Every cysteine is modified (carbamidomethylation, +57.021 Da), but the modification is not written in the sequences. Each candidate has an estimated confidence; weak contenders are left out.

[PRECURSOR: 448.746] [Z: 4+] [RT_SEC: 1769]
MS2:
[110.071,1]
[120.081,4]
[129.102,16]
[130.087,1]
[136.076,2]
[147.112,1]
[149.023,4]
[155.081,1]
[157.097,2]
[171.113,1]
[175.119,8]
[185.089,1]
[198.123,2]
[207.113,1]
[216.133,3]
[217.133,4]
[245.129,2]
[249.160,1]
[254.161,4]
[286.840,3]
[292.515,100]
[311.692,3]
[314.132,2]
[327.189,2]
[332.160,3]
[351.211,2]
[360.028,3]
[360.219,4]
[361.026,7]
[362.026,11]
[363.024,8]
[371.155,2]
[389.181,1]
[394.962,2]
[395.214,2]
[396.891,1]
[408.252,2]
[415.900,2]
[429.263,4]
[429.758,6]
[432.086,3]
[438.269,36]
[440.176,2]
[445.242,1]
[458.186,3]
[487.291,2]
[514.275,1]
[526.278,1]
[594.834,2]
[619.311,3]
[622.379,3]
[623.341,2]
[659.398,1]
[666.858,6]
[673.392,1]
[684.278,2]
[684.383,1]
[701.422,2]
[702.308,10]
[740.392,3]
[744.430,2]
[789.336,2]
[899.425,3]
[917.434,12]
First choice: KSPFSGPTDPRPPPRR [firm, 99%]
PTMs: none
Share of listed intensity explained: 67%
Protein's organism: Homo sapiens
Residues the ladder does not order: K1-S2, P7-D9, P10-R11, P12-R15
Marked peaks: 175.119 (y1), 622.379 (y5), 311.692 (y5 2+), 438.269 (y7 2+), 292.515 (y7 3+), 594.834 (y10 2+), 396.891 (y10 3+), 623.341 (y11 2+), 415.900 (y11 3+), 666.858 (y12 2+), 740.392 (y13 2+), 526.278 (y14 3+), 394.962 (y14 4+), 216.133 (b2), 157.097 (b3 2+), 917.434 (b9), 429.758 (y7-NH3 2+), 198.123 (b2-H2O), 899.425 (b9-H2O), 155.081 (int GP), 217.133 (int PF-CO), 245.129 (int PF), 254.161 (int PR), 314.132 (int PTD), 332.160 (int SPF), 351.211 (int PRP), 371.155 (int GPTD), 389.181 (int PFSG), 701.422 (int PRPPPR), 120.081 (imm(F)), 395.214 (y14 4+ isotope)

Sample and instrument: Origin (species): Homo sapiens. Proteolysis: trypsin. The peptide ions were fragmented by HCD.